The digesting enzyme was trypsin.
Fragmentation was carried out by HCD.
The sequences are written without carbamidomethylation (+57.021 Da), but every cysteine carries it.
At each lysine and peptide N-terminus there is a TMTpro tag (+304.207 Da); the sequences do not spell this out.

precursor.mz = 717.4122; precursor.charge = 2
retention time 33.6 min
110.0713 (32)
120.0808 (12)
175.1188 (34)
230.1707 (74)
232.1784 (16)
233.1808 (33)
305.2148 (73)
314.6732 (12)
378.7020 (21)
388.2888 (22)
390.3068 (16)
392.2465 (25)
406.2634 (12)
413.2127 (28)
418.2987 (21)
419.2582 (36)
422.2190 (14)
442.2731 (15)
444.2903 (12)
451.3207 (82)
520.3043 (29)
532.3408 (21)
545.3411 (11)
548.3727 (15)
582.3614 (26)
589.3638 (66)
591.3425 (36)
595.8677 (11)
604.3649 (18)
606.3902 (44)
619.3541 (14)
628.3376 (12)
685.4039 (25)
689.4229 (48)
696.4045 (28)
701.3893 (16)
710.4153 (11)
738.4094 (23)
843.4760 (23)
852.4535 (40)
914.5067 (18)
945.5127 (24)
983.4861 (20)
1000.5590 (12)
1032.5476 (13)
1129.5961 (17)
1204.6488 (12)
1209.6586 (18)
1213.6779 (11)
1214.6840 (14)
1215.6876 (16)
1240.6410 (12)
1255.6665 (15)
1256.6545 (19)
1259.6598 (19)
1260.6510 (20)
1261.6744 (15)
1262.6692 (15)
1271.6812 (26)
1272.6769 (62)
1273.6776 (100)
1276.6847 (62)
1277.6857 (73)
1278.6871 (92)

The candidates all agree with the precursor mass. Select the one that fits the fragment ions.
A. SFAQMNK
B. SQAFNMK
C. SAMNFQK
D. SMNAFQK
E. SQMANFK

Candidate B, SQAFNMK. Tally of matched b and y ions: 5 for A, 11 for B, 3 for C, 3 for D and 5 for E.

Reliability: highly likely
Marked peaks: imm(F) (120.0808), whole tag (305.2148), b1 (392.2465), y1 (451.3207), b2 (520.3043), y2 (582.3614), b3 (591.3425), y3 (696.4045), a4 (710.4153), b4 (738.4094), y4 (843.4760), b5 (852.4535), y5 (914.5067), b6 (983.4861)